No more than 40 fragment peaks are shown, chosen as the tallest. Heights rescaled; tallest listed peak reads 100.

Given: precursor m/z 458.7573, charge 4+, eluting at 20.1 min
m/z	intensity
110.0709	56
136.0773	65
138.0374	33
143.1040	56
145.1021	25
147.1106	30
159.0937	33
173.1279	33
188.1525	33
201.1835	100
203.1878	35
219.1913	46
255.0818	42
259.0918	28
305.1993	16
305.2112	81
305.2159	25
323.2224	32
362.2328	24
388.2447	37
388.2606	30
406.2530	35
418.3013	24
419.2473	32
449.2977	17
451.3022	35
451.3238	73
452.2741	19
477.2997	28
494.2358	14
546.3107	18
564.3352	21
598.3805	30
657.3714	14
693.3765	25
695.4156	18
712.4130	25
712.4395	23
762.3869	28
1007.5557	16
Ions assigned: {"tag ion": 305.2159, "b1": 406.2530, "a2": 449.2977, "y1": 451.3238, "b2": 477.2997, "b3-H2O": 546.3107, "b3": 564.3352, "y2": 598.3805, "b4": 693.3765, "y3-NH3": 695.4156, "y3": 712.4395, "b5-H2O": 762.3869, "b7": 1007.5557}
Peptide call: [iTRAQ8plex]-TASESLNINFK[iTRAQ8plex] (confidence 99%)
Molecular formula: C67[13C]14H134N20[15N]2O25
Theoretical neutral mass: 1831.0301 Da
Mass error: -16.3 ppm
Bonds covered: 8 of 10
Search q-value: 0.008
Taxon: Arachis hypogaea
Observed mass: 1831.000 Da
Stretches of unproven order: S5-N7

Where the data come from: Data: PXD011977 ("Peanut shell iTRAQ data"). The sample derives from Arachis hypogaea. The sample: run type: fraction series; material: shell; extract: high-pH reversed-phase peptide fraction; itraq channels: mixed treatment conditions. Digest: trypsin. Spectra were acquired on TripleTOF 5600.